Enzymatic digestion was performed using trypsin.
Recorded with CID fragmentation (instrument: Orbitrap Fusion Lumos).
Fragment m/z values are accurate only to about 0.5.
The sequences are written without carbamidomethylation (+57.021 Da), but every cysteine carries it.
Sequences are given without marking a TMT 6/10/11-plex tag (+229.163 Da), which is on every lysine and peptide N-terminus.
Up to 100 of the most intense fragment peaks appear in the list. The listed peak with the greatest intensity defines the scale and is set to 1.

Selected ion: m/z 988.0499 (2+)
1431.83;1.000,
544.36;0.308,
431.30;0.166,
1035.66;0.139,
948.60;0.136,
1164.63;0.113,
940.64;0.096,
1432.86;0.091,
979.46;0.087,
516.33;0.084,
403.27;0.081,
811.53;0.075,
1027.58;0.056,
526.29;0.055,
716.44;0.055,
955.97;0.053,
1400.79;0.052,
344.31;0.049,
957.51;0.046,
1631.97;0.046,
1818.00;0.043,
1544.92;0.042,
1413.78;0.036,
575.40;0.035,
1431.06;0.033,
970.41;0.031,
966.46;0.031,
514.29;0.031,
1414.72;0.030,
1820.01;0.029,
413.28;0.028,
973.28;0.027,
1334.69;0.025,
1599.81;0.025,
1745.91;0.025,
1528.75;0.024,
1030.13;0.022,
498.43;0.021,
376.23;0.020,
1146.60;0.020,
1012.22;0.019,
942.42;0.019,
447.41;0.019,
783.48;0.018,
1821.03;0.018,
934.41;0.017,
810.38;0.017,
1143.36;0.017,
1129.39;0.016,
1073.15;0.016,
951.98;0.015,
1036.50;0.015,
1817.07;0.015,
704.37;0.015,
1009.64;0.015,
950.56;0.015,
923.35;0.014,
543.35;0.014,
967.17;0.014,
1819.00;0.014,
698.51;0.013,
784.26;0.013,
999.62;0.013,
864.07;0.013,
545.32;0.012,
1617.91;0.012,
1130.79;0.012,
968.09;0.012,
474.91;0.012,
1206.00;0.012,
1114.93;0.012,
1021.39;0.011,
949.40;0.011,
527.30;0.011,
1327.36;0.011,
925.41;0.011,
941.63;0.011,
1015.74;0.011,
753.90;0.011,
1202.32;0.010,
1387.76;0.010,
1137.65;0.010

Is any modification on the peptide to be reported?
Nope.

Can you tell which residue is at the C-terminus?
K, lysine.

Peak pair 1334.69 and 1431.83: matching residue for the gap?
Taking the difference yields 97.14, in agreement with proline (P), residue mass 97.05.

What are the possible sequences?
1. NSIPGIESPFEQAK	0.99

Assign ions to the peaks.
344.31 [b1+], 376.23 [y1+], 403.27 [a2+], 413.28 [b2-H2O+], 431.30 [b2+], 447.41 [y2+], 516.33 [a3+], 526.29 [b3-H2O+], 544.36 [b3+], 545.32 [b3+ isotope], 575.40 [y3+], 716.44 [y11++], 811.53 [b6+], 940.64 [b7+], 941.63 [b7+ isotope], 948.60 [y6+], 949.40 [y6+ isotope], 1027.58 [b8+], 1035.66 [y7+], 1036.50 [y7+ isotope], 1146.60 [y8-H2O+], 1164.63 [y8+], 1334.69 [y10+], 1400.79 [b11+], 1413.78 [y11-H2O+], 1431.83 [y11+], 1432.86 [y11+ isotope], 1528.75 [b12+], 1544.92 [y12+], 1599.81 [b13+], 1631.97 [y13+]

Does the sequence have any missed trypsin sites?
Missed cleavages: none.

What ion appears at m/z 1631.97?
The signal at m/z 1631.97 is annotated y13+: the last 13 residues (SIPGIESPFEQAK), charge 1+.

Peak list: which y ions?
y1, y2, y3, y6, y7, y8, y10, y11, y12 and y13.

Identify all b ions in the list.
b1, b2, b3, b6, b7, b8, b11, b12 and b13.